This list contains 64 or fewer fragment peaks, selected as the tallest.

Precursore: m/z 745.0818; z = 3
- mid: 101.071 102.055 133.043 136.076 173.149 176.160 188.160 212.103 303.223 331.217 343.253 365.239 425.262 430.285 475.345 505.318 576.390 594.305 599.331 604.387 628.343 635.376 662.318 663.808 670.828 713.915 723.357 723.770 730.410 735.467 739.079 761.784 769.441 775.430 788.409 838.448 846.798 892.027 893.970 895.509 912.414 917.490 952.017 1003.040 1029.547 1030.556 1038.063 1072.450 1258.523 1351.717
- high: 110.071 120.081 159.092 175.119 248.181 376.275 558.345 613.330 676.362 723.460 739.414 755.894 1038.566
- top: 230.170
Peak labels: {"intact tag": 230.170, "y1": 376.275, "imm. H": 110.071, "b12++": 755.894, "imm. F": 120.081, "y4": 723.460, "b3": 558.345, "y10++": 676.362, "precursor-H2O+++ isotope": 739.414, "y13++": 838.448, "b2": 430.285, "b1": 331.217, "precursor-H2O+++": 739.079, "b5": 769.441, "y2": 475.345, "y10": 1351.717, "y3": 576.390, "int PN": 212.103, "y15++": 952.017, "y14-NH3++": 893.970, "y6": 917.490, "a1": 303.223, "imm. Q": 101.071}
Peptide: [TMT6plex]-TVQPNLPSHLGDFTVK[TMT6plex], carrying a sodium ion in place of a proton (+21.982 Da) at an undetermined site
How sure: 90%
Runners-up: none found
Measured neutral mass: 2232.224 Da

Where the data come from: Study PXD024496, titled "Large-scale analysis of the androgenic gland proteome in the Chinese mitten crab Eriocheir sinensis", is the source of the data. Source organism: Eriocheir sinensis. The sample: material: androgenic gland. Proteolysis was carried out with trypsin. The spectra come from Q Exactive HF, and fragmentation was by HCD.